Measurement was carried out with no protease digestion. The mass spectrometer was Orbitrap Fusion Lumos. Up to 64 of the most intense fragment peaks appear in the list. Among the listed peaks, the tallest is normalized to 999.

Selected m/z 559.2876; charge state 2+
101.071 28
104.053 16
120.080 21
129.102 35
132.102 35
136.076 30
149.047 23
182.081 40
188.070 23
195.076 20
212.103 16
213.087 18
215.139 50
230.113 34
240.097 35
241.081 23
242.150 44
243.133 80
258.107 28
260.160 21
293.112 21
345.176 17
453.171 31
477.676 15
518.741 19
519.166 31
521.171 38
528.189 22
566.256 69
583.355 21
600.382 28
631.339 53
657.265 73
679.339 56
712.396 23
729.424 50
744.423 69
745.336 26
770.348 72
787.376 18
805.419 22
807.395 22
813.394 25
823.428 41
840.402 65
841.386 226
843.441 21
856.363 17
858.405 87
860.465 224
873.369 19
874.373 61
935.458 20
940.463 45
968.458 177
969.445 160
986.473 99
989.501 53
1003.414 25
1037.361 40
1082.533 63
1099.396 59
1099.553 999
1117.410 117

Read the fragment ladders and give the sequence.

The precursor, m/z 559.2876 with charge state 2+, has neutral mass 1116.561 Da.

The y ions, taken from the C-terminus, build up from water plus a proton (19.018):
y1 132.102: +113.084 = L/I
y2 260.160: +128.058 = Q
y 600.382: +340.222 = unidentified residues
y 729.424: +129.042 = E
y 860.465: +131.041 = M
y 989.501: +129.036 = E
Mass difference, last y ion to MH+: 128.07 = Q

The b series is read from the N-terminus and starts from a proton (1.007):
b2 258.107: +257.100 = a gap consistent with A + W, or E + Q
b 787.376: +529.269 = unidentified residues
b 858.405: +71.029 = A
b 986.473: +128.068 = Q
Gap from the last b ion to MH+ - H2O: 113.08 = L/I

b 787.376 plus y 600.382 differs from the neutral mass plus two protons by 269.18 = a gap consistent with L/I + R

The steps fix QEME(269.18 Da)AQL, where a mass stands for residues that they leave open. L stands for leucine or isoleucine, which have the same mass.

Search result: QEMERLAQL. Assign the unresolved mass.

269.18: RL, 269.185 by calculation
Peptide mass: 1116.560 Da (calculated).

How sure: near certain, 99%
Ion assignments: 101.07: a1, 104.05: M immonium, 132.10: y1, 230.11: a2, 240.10: b2-H2O, 241.08: b2-NH3, 242.15: y2-H2O, 243.13: y2-NH3, 258.11: b2, 260.16: y2, 583.36: y5-NH3, 600.38: y5, 657.27: b5-NH3, 712.40: y6-NH3, 729.42: y6, 770.35: b6-NH3, 787.38: b6, 840.40: b7-H2O, 841.39: b7-NH3, 843.44: y7-NH3, 858.41: b7, 860.47: y7, 968.46: b8-H2O, 969.45: b8-NH3, 986.47: b8, 989.50: y8